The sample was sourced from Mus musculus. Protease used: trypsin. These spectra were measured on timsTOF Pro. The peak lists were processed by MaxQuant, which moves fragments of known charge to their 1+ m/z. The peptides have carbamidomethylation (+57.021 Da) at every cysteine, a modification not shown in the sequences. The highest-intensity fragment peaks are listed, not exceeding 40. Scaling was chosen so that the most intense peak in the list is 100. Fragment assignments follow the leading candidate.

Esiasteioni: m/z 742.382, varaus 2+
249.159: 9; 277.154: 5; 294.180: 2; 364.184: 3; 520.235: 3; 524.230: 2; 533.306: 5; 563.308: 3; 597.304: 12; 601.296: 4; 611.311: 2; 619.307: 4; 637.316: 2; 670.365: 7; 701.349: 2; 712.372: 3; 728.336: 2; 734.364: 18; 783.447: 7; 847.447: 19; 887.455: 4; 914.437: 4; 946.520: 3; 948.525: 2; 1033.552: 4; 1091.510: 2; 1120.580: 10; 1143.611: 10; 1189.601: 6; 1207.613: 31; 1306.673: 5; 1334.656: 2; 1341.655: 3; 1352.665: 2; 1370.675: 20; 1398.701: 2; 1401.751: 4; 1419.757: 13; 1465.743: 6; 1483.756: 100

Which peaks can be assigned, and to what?
249.159 -> a2; 277.154 -> b2; 294.180 -> y2; 364.184 -> b3; 520.235 -> b5-18; 533.306 -> y5-64; 597.304 -> y5; 619.307 -> b6-18; 637.316 -> b6; 670.365 -> y6-64; 734.364 -> y6; 783.447 -> y7-64; 847.447 -> y7; 887.455 -> b8; 946.520 -> y8; 1033.552 -> y9; 1091.510 -> b10; 1120.580 -> y10; 1143.611 -> y11-64; 1189.601 -> y11-18; 1207.613 -> y11; 1306.673 -> y12-64; 1352.665 -> y12-18; 1370.675 -> y12; 1483.756 -> precursor

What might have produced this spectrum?
1) IYSSSVLHGM(+15.99)VFK (99%)

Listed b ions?
b2, b3, b6, b8 and b10.

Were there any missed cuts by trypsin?
None were missed.

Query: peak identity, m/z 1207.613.
Ion: y11. m/z: 1207.613. Corresponds to the last 11 residues (SSSVLHGMVFK), charge 1+.

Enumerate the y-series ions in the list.
y2, y5, y6, y7, y8, y9, y10, y11 and y12.